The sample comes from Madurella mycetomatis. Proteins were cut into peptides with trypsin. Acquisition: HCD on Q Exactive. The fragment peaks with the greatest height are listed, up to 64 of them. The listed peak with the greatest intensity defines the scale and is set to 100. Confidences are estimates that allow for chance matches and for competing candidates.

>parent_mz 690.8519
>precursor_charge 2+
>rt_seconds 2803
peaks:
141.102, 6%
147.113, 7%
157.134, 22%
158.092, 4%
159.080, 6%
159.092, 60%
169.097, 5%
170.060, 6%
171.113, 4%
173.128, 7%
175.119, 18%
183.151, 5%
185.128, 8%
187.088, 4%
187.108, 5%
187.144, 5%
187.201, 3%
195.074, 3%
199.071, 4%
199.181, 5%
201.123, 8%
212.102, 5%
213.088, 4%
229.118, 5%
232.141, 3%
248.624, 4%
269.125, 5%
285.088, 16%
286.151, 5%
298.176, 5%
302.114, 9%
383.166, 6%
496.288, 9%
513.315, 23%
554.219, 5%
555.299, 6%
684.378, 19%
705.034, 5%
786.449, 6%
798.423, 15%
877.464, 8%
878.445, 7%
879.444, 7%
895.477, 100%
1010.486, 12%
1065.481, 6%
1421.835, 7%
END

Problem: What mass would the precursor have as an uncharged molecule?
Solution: A neutral mass of 1379.689 Da follows from (m/z − 1.00728) × 2.

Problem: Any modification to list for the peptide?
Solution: No, none to report.

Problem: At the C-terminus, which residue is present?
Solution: R = arginine.

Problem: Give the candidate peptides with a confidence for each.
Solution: ALWDPNGNPIQR - 0.99

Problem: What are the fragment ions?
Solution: 157.134 = a2, 158.092 = y1-NH3, 159.092 = immonium W, 175.119 = y1, 185.128 = b2, 212.102 = int PN, 213.088 = int DP, 269.125 = int PNG, 286.151 = y2-NH3, 302.114 = int WD, 383.166 = int PNGN, 496.288 = y4-NH3, 513.315 = y4, 684.378 = y6, 798.423 = y7, 878.445 = y8-NH3, 879.444 = y8-NH3 13C, 895.477 = y8

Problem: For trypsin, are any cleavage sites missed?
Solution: No.

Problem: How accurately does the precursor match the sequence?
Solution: The calculated m/z equals 690.8546; accordingly, the error equals -3.9 ppm.

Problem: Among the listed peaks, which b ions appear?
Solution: b2.